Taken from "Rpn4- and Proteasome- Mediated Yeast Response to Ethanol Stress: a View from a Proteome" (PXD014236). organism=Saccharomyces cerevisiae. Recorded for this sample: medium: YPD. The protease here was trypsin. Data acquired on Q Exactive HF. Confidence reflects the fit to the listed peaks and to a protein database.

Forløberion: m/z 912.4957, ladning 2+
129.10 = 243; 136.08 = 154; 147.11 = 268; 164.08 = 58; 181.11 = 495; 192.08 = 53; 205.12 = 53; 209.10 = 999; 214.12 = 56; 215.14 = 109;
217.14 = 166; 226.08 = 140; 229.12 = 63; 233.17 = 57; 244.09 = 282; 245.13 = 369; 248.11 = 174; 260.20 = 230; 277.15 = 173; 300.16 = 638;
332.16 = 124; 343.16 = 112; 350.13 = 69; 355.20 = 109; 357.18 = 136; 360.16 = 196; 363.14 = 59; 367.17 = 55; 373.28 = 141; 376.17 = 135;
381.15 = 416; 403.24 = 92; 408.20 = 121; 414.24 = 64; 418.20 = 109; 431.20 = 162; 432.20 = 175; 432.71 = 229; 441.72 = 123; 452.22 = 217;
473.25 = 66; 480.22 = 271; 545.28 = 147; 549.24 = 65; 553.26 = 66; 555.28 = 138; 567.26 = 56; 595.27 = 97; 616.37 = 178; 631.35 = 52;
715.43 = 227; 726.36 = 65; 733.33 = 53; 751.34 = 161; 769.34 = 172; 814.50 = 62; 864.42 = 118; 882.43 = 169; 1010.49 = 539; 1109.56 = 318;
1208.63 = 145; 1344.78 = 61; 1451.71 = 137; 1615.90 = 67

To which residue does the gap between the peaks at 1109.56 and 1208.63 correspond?
Subtraction gives 99.07, which matches the residue mass of valine (V) (99.07).

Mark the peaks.
147.11 (y1); 260.20 (y2); 373.28 (y3); 616.37 (y5); 715.43 (y6); 814.50 (y7); 1344.78 (y12); 1615.90 (y15); 209.10 (b2); 381.15 (b4); 480.22 (b5); 567.26 (b6); 769.34 (b8); 882.43 (b9); 441.72 (b9 2+); 1010.49 (b10); 1109.56 (b11); 555.28 (b11 2+); 1208.63 (b12); 1451.71 (b14); 726.36 (b14 2+); 129.10 (y1-H2O); 248.11 (b3-H2O); 363.14 (b4-H2O); 549.24 (b6-H2O); 751.34 (b8-H2O); 376.17 (b8-H2O 2+); 864.42 (b9-H2O); 432.71 (b9-H2O 2+); 181.11 (a2); 452.22 (a5); 214.12 (int VN); 215.14 (int TL); 226.08 (int NE-H2O); 244.09 (int NE); 343.16 (int VNE); 357.18 (int NEL)

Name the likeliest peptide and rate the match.
HAGDVSTTLQVVNELLK
Estimated confidence: high
Other possibilities: nothing close

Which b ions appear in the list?
b2, b4, b5, b6, b8, b9, b10, b11, b12 and b14.